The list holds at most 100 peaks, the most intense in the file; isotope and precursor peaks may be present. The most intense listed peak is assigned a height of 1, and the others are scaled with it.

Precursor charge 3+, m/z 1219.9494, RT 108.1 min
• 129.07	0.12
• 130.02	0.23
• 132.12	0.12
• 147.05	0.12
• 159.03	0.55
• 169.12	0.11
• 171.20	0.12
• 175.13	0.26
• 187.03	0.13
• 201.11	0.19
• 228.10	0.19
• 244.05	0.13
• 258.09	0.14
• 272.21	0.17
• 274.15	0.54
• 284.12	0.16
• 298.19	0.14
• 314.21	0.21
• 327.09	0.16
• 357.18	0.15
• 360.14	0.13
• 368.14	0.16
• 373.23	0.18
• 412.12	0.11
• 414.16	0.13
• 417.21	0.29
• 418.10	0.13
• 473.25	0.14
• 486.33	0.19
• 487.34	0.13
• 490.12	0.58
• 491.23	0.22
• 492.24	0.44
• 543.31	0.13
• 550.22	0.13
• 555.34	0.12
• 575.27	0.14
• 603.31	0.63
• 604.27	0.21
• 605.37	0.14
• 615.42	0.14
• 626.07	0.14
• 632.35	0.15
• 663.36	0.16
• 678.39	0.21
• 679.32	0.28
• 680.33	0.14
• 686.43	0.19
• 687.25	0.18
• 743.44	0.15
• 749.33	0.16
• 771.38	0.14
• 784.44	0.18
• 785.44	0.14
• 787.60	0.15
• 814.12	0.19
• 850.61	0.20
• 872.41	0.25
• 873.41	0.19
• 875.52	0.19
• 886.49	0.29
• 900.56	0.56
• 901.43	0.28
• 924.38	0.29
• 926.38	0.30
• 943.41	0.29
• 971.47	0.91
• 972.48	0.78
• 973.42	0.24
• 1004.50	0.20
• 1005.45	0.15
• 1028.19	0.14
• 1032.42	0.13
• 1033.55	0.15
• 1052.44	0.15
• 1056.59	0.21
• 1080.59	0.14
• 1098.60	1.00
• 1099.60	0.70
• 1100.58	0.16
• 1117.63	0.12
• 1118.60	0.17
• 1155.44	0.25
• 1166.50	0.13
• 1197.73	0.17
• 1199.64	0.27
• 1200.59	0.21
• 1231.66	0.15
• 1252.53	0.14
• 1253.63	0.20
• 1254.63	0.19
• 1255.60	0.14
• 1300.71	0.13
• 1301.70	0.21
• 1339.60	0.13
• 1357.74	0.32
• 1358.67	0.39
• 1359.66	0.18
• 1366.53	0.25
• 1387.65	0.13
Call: RFADLPAEAPGFDWSGWVQGLGTTPDTVAELVVR
Estimated confidence: 0.99
Modifications: none
Formula: C167H249N43O50
Error: +0.0 ppm
Bonds covered: 19 of 33
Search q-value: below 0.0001
Marked peaks:
129.07	a1
159.03	W immonium
175.13	y1
274.15	y2
357.18	b3-H2O
373.23	y3
486.33	y4
490.12	b4
491.23	b4 13C
575.27	a5
603.31	b5
604.27	b5 13C
615.42	y5
679.32	y13(2+)
686.43	y6
743.44	a7
771.38	b7
785.44	y7
787.60	b14(2+)
872.41	a8
886.49	y8
900.56	b8
901.43	b8 13C
971.47	b9
1080.59	y10-H2O
1098.60	y10
1099.60	y10 13C
1199.64	y11
1200.59	y11 13C
1300.71	y12
1357.74	y13
1387.65	b13

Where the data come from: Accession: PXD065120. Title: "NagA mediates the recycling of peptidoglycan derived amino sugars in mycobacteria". The sample under study is from Mycolicibacterium smegmatis. The proteins underwent trypsin digestion. Acquisition was done on Orbitrap Fusion. Fragment m/z values are accurate only to about 0.5.